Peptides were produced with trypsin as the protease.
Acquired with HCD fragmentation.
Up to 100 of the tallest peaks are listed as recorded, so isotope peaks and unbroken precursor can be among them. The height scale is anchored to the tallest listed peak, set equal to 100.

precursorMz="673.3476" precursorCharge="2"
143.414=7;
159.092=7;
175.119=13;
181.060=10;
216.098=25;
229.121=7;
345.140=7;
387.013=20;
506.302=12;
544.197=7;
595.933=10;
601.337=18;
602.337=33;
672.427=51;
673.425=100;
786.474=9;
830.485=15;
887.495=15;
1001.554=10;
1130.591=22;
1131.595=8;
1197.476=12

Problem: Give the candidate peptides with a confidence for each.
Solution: SQENGPNIFALR, probability 99%

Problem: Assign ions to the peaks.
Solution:
* 175.119 = y1
* 216.098 = b2
* 345.140 = b3
* 506.302 = y4
* 830.485 = y7
* 887.495 = y8
* 1001.554 = y9
* 1130.591 = y10
* 1131.595 = y10 isotope

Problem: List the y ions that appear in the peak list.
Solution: y1, y4, y7, y8, y9 and y10.